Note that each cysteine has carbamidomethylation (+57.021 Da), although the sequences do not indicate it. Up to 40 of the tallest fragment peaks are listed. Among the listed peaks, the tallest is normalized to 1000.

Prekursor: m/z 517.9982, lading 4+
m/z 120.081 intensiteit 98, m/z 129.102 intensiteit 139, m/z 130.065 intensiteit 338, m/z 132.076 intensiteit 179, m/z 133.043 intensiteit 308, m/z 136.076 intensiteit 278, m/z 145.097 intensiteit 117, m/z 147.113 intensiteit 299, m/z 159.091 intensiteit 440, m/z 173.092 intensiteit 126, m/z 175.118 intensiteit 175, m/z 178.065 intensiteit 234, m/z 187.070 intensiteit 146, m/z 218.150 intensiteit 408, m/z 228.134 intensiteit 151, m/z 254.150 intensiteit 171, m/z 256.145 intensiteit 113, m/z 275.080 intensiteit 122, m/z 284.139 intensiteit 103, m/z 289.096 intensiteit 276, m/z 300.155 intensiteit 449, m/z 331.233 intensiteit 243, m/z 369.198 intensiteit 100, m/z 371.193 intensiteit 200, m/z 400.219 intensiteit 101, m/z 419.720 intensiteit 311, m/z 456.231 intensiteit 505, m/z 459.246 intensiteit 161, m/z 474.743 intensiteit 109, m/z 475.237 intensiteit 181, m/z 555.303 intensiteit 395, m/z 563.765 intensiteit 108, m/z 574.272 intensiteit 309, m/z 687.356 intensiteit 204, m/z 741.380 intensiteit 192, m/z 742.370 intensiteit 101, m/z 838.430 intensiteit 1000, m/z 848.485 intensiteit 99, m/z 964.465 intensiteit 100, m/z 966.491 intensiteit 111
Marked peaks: 175.12 y1 +R | 369.20 y3 +GH | 456.23 y4 +S | 555.30 y5 +V | 741.38 y6 +W | 371.19 y6²⁺ | 838.43 y7 +P | 419.72 y7²⁺ | 966.49 y8 +Q | 563.77 y9²⁺ +C | 173.09 b2 +AT | 400.22 b4 +VQ | 474.74 y8-H2O²⁺ | 475.24 y8-NH3²⁺ | 254.15 b3-H2O | 145.10 a2 | 228.13 internal-VQ | 256.15 internal-PW-CO | 284.14 internal-PW | 289.10 internal-CQ | 133.04 immonium C(cam) | 159.09 immonium W
Call: ATVQWEEVCQPWVSGHR
ID confidence: 0.99
Formula: C91H133N27O27S
Mass error: +2.5 ppm
Explained intensity: 58%
Cleavages seen: 10 of 16
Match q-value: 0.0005
Neutral mass: 2067.964 Da

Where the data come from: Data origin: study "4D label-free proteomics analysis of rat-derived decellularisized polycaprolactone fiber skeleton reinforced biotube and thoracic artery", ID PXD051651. Species sampled: Rattus norvegicus. Recorded for this sample: material: decellularized polycaprolactone fiber reinforced biotube. Enzyme: trypsin. Fragment spectra were generated by HCD and measured on Orbitrap Fusion.